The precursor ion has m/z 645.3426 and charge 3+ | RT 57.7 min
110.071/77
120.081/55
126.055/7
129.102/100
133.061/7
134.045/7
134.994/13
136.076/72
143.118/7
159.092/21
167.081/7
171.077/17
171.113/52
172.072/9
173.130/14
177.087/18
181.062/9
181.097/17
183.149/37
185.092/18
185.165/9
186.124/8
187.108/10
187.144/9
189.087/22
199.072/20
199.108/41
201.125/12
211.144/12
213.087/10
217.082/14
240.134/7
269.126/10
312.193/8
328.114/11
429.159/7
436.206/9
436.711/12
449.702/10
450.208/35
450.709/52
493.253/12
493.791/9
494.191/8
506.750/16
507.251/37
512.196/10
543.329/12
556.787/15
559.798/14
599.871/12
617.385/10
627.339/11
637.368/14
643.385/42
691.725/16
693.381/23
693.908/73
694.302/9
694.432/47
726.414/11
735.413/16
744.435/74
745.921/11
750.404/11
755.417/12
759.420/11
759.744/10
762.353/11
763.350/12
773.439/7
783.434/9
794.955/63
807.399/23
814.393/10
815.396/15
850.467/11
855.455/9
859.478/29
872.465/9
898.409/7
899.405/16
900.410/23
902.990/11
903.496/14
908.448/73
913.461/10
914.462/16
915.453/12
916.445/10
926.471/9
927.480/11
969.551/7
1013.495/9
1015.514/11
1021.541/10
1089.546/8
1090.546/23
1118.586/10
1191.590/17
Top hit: ESETTTSLVLERSLNRV (99%)
Mods: none
Error: -2.9 ppm
Bond coverage: 8 of 16
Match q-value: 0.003
Taxon: Homo sapiens
Stretches of unproven order: L10-V17
Interpreted peaks:
ion	m/z
y12(2+)	693.908
y14(2+)	794.955
y11(2+)	643.385
y15(2+)	859.478
a2	189.087
b2-H2O	199.072
b2	217.082
y16(2+) 13C	903.496
y10(2+)	599.871
y9(2+)	543.329
y16(2+)	902.990
y15-H2O(2+)	850.467
b3-H2O	328.114
y8(2+)	493.791
b4-H2O	429.159
y8-NH3	969.551

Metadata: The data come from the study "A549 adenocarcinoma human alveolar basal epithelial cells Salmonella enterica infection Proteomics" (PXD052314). Species listed for the study: Escherichia coli and Homo sapiens. Recorded for this sample: strain: A549; material: cells. The samples were not digested with a protease. Instrument: Orbitrap Exploris 480 (fragmentation by HCD).